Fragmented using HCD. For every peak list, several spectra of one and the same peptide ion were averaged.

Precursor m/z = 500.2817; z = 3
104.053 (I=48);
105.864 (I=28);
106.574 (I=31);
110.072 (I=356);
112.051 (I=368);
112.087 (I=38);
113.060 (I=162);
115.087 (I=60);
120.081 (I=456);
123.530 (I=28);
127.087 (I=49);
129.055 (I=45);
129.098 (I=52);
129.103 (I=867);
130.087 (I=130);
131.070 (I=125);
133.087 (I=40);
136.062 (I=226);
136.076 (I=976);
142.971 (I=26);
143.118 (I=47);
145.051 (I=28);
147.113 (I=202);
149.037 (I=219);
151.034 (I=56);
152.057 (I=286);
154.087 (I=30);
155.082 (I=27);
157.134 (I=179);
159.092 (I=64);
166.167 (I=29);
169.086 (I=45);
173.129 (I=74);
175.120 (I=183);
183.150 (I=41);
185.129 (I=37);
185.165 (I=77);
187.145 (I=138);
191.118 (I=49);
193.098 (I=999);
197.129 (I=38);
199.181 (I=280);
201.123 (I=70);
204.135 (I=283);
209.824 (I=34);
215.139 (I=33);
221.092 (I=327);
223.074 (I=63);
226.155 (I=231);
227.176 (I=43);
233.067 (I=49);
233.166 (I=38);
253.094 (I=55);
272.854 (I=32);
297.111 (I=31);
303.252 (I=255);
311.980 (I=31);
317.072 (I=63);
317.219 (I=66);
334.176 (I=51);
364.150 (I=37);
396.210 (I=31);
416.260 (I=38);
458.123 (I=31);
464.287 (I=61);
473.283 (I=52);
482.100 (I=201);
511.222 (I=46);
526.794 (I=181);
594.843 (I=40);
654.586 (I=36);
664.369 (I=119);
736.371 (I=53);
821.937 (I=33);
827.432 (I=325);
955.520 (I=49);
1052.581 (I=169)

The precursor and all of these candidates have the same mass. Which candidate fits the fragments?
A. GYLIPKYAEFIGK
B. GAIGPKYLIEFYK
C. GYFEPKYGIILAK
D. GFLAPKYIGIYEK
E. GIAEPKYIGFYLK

Candidate A. Matched b and y fragment ions: 11 for A, 2 for B, 2 for C, 1 for D and 1 for E.

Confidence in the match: 99%
Assignments: {"a2": 193.098, "immonium Y": 136.076, "y1-18": 129.103, "immonium F": 120.081, "b2": 221.092, "y7": 827.432, "y2": 204.135, "int. LI-28": 199.181, "int. PK": 226.155, "y1": 147.113, "y9^2": 526.794, "y9": 1052.581, "y1-17": 130.087, "y6": 664.369, "y3": 317.219, "y4": 464.287, "int. PKYAEF": 736.371, "b3": 334.176, "y8": 955.520, "int. YAEF": 511.222, "int. LI": 227.176, "int. YAE": 364.150}